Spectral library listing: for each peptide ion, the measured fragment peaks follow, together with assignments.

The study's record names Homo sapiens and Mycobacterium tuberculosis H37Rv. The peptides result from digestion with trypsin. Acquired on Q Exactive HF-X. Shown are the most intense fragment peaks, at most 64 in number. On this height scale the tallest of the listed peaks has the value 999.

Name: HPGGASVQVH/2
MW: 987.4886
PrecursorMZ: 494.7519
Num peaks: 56
101.072 56 imm Q
103.175 56
104.050 127
110.072 934 imm H
121.076 147
129.102 219
130.086 87
130.783 59
133.076 660
147.113 145
155.082 61
156.077 999 y1+
169.134 261
171.113 330
175.119 108
197.128 114
199.108 225
235.119 566 b2+
248.160 105
255.130 57
255.145 182 y2+
274.129 157 b3-H2O+
284.568 56
298.176 103
341.669 80
395.738 91
415.491 59
426.222 233 y9++
435.257 98
444.265 878
450.553 247
450.888 115
454.554 121
472.776 92
485.747 241 parent-H2O++
485.782 104
488.614 70
581.306 60
597.282 63
666.818 96
673.390 84
675.325 830
681.328 100
691.398 660
696.356 77
697.370 84 y7+
716.346 183 b8-H2O+
734.359 121 b8+
754.382 176 y8+
787.420 164
790.467 466
815.413 135 b9-H2O+
833.425 87 b9+
851.432 157 y9+
887.520 129
1010.811 59
Estimated confidence: firm, 99%

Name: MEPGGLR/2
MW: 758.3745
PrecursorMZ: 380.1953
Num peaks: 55
102.055 69 imm E
104.053 256 imm M
105.615 27
105.692 27
110.071 36
112.087 32 imm R-NH3
113.773 32
115.087 49
120.081 79
129.102 304
130.086 49
131.203 26
136.076 214
138.055 36
140.071 55
143.082 33
147.113 104
155.081 30 internal PG
157.097 45
159.076 28
170.064 63
175.119 190 y1+
178.796 28
185.093 32
188.074 270
195.451 30
202.053 30
233.095 335 a2+
244.065 34
249.159 63
250.152 510 y5++
250.166 44
253.987 35
261.090 176 b2+
285.914 37
303.444 33
338.805 46
345.224 40 y3+
346.933 29
352.820 33
362.806 164
385.255 148
387.272 86
402.245 300 y4+
482.270 56 y5-NH3+
499.298 999 y5+
516.312 36
539.329 74
603.327 74
610.330 38 y6-H2O+
617.361 108
628.340 50 y6+
645.279 135
660.349 38
776.222 34
Estimated confidence: firm, 99%

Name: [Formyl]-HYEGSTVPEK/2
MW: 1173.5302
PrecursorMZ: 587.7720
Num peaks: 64
101.071 58
102.055 87 imm E
110.072 554 imm H
115.087 94
120.081 290
129.102 648 y1-H2O+
130.086 288 y1-NH3+
136.076 240 imm Y
138.066 83 a1+
143.081 72
143.118 62
147.113 530 y1+
156.077 56
166.061 610 b1+
175.119 90
181.097 40
187.108 64
189.087 42 internal ST
195.077 41
199.108 139 internal PE-CO
201.124 46 internal TV
212.103 93
213.087 41
218.150 47
226.119 40
227.103 259 internal PE
239.114 75
240.098 48
240.134 50
241.082 46
244.166 44
258.145 129 y2-H2O+
266.161 62
276.155 134 y2+
284.171 69
301.129 126 a2+
329.124 233 b2+
337.188 49
355.197 83 y3-H2O+
373.208 999 y3+
430.171 41 a3+
458.167 135 b3+
472.277 42 y4+
515.190 118 b4+
573.774 83
578.767 181 parent-H2O++
584.209 55 b5-H2O+
602.221 40 b5+
649.236 40
658.356 48
667.247 209
675.275 42
685.257 252 b6-H2O+
717.379 127 y7+
738.320 53
756.329 79
760.846 63
766.313 70
774.338 49
784.325 151 b7-H2O+
846.423 152 y8+
935.471 50
936.459 43
1009.482 99 y9+
Estimated confidence: good, 90%

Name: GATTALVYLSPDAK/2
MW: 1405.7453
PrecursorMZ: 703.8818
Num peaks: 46
100.773 193
101.071 303 a2+
102.484 129
113.762 183
120.080 189
129.102 445 y1-H2O+
129.436 165
130.065 290
133.060 507
136.075 241 imm Y
136.425 139
147.112 246 y1+
159.091 999
171.149 192
173.129 171
175.118 167
185.092 291
199.144 152
206.545 142
211.107 311
216.097 202
218.150 195 y2+
230.112 157 b3+
244.165 162
255.586 145
256.128 226
258.159 280
292.040 133
300.118 153 internal SPD
366.175 213
430.228 914 y4+
447.151 151
479.260 185
513.708 148
517.262 462 y5+
529.474 161
630.342 255 y6+
698.049 147
793.406 764 y7+
842.403 171
892.472 444 y8+
1000.450 211
1005.557 601 y9+
1114.356 203
1205.063 195
1246.461 214
Estimated confidence: firm, 99%

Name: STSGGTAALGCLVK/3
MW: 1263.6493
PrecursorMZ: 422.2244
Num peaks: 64
110.072 156
115.087 72
116.071 276
120.081 340
129.102 469 y1-H2O+
130.086 219 y1-NH3+
136.076 237
143.082 223
143.118 161
145.061 87
147.113 395 y1+
155.082 68
157.134 165
159.092 60
161.092 211 a2+
171.077 130 b2-H2O+
171.113 133
171.149 66
173.129 293
175.119 136
185.129 69
185.165 62
187.087 63
189.087 146 b2+
198.087 66
201.124 129
202.083 57 internal SGG
202.108 60
244.165 61
246.181 300 y2+
274.122 526 internal LGC
285.119 170
303.129 65 internal TSGG
316.694 62 y6++
345.196 74
356.157 110
359.211 85
359.265 89 y3+
373.191 136 internal GCLV
387.207 104 internal LGCL
427.194 102
437.177 108
455.189 144
462.275 117 y4+
472.288 210
473.200 112 b6-H2O+
501.286 58
503.793 174
508.216 107
519.296 999 y5+
526.226 212
544.236 143 b7-H2O+
562.248 58 b7+
571.356 81
575.351 59
597.263 102
615.272 75 b8-H2O+
632.380 475 y6+
644.371 176
672.404 153
703.417 264 y7+
729.427 77
743.440 74
774.456 86 y8+
Estimated confidence: firm, 99%

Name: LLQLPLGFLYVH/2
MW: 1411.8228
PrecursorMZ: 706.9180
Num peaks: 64
101.071 634 imm Q
102.055 107
110.072 366 imm H
115.087 76
120.081 999 imm F
129.102 723
130.065 70
130.086 114
136.076 550 imm Y
147.113 210
156.077 325 y1+
157.134 102
159.092 155
166.086 70
173.129 70
175.119 205
183.113 98
183.149 246 internal LP-CO
185.092 92
185.129 117
185.165 109
197.129 165
199.108 67
199.180 442 a2+
201.123 218
211.144 133 internal LP
212.103 85
213.160 76
214.155 191 internal LQ-CO
215.139 99
219.150 68
226.119 67
227.175 334 b2+
229.119 113
242.150 335 internal LQ
245.077 80
255.145 160 y2+
268.165 85 internal PLG
272.172 127
318.180 69 internal LGF
325.187 68
355.234 661 b3+
415.234 153 internal PLGF
418.209 123 y3+
473.266 89 y8++
481.245 98 internal GFLY
498.267 112
516.290 67
528.319 157 internal PLGFL
531.292 82 y4+
580.309 68
611.353 98
663.386 88
679.319 88
688.423 85
691.382 314 internal PLGFLY
735.381 134 y6+
758.415 92
762.460 73
790.453 229
857.482 102
945.520 495 y8+
956.552 109
1058.603 123 y9+
Estimated confidence: firm, 99%